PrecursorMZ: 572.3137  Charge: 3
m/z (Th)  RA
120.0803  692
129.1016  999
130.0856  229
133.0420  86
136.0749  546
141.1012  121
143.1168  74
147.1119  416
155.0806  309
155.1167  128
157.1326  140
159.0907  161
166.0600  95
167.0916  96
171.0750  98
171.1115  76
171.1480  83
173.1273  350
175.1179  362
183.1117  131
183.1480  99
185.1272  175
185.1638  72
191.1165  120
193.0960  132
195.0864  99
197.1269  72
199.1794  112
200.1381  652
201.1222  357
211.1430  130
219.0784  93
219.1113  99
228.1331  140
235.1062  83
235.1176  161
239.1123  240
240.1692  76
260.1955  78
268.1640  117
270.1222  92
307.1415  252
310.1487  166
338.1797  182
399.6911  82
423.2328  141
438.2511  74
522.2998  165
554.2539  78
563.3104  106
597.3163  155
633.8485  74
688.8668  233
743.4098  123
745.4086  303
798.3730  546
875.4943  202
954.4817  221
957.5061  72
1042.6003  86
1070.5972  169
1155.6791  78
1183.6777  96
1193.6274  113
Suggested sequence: THAIVPGLKPFSEYR - confident
Modified residues: none | Theoretical neutral mass: 1713.9202 Da | Error: -0.6 ppm | Bond coverage: 8 of 14 | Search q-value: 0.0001 | Protein match: Neural cell adhesion molecule L1-like protein (LOC115585484, A0A671VY04) | Position in protein: 880-894 | Protein's organism: Sparus aurata
Explained peaks:
- 120.0803: imm(F)
- 136.0749: imm(Y)
- 175.1179: y1
- 239.1123: b2
- 268.1640: PGL internal
- 310.1487: b3
- 338.1797: y2
- 399.6911: y6 2+
- 423.2328: b4
- 522.2998: b5
- 554.2539: y4
- 597.3163: y10 2+
- 798.3730: y6
- 1193.6274: y10

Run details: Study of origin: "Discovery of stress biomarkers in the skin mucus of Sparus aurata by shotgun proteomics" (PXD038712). This one is from Sparus aurata. Conditions of this sample: material: skin mucus; treatment: repeated net-handling. Proteins were digested with trypsin. For these measurements the instrument was Q Exactive.